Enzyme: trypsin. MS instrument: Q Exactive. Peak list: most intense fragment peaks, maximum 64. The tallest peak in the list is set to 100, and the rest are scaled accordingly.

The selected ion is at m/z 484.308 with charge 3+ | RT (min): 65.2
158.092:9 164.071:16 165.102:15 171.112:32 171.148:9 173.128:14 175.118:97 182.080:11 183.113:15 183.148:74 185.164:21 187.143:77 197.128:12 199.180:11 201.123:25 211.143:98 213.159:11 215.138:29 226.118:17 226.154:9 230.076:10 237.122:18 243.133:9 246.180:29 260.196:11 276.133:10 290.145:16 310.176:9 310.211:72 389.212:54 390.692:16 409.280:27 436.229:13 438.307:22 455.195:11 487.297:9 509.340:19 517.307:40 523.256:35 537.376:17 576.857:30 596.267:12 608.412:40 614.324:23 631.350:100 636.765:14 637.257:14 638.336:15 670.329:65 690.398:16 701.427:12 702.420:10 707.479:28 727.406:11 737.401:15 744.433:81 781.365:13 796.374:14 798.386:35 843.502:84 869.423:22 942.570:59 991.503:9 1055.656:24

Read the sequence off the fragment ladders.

Converting the precursor at m/z 484.308 (3+) to neutral mass gives 1449.902 Da.

In the y series, reading runs from the C-terminus and begins at water plus a proton (19.018):
y1 175.118: +156.100 = R
y2 290.145: +115.027 = D
y3 389.212: +99.067 = V
y4 517.307: +128.095 = K
y5 631.350: +114.043 = N
y6 744.433: +113.083 = L/I
y7 843.502: +99.069 = V
y8 942.570: +99.068 = V
y9 1055.656: +113.086 = L/I
Remaining mass between the last y ion and MH+: 395.25 = a stretch of undetermined residues

b series, read from the N-terminus, starting from a proton (1.007):
b2 171.112: +170.105 = a mass that would fit A + V, or G + L/I
b ion 509.340: +338.228 = a stretch of undetermined residues
b ion 608.412: +99.072 = V
b ion 707.479: +99.067 = V

Given the precursor mass, the b ion at 171.112 and the y ion at 1055.656 break bonds that are 225.15 apart: a mass that would fit K + P

What the steps support is (170.105 Da)(225.15 Da)LVVLNKVDR; they leave the rest open. L stands for leucine or isoleucine, which have the same mass.

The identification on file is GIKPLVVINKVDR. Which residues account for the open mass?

GI weighs 170.106, for the gap of 170.105.
KP weighs 225.148, for the gap of 225.15.
Calculated mass 1449.903 Da; observed 1449.902 Da.

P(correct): 0.99
Ions assigned: 158.092: y1-NH3+, 171.112: b2+, 175.118: y1+, 183.148: int(PL-CO), 185.164: int(LV-CO), 211.143: int(PL), 213.159: int(LV), 226.154: int(KP), 290.145: y2+, 310.211: int(PLV), 389.212: y3+, 409.280: int(PLVV), 438.307: int(KPLV), 509.340: b5+, 517.307: y4+, 576.857: y10++, 608.412: b6+, 614.324: y5-NH3+, 631.350: y5+, 707.479: b7+, 727.406: y6-NH3+, 744.433: y6+, 843.502: y7+, 942.570: y8+, 1055.656: y9+